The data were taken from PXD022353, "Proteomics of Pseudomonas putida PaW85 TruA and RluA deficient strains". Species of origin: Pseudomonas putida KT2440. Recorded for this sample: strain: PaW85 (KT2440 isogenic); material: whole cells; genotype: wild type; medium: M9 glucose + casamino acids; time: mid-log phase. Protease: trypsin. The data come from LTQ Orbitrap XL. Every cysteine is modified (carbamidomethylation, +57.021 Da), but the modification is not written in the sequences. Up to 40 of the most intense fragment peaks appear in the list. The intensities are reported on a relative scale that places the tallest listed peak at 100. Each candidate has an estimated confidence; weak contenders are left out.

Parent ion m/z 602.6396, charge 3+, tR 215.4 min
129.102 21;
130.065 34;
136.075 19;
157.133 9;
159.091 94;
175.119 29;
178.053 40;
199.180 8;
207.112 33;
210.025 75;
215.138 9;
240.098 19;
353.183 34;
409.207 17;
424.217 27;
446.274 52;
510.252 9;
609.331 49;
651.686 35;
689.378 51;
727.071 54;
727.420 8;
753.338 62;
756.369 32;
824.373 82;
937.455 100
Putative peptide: EQIAQWLLANETFDK
Match confidence: 0.90
Other contenders: none found
Molecular formula: C82H124N20O26
Intensity explained: 50%
Cleavages seen: 6 of 14
Protein: ATP-dependent DEAD-box RNA helicase require for 50S ribosomal subunit biogenesis (srmB, Q88ED3)
Peaks accounted for:
129.102 21 <y(1)-H2O>;
130.065 34 <unassigned>;
136.075 19 <unassigned>;
157.133 9 <unassigned>;
159.091 94 <Imm-W>;
175.119 29 <unassigned>;
178.053 40 <unassigned>;
199.180 8 <unassigned>;
207.112 33 <unassigned>;
210.025 75 <unassigned>;
215.138 9 <unassigned>;
240.098 19 <b(2)-H2O>;
353.183 34 <b(3)-H2O>;
409.207 17 <y(3)>;
424.217 27 <b(4)-H2O>;
446.274 52 <unassigned>;
510.252 9 <y(4)>;
609.331 49 <unassigned>;
651.686 35 <unassigned>;
689.378 51 <unassigned>;
727.071 54 <unassigned>;
727.420 8 <unassigned>;
753.338 62 <y(6)>;
756.369 32 <b(6)>;
824.373 82 <y(7)>;
937.455 100 <y(8)>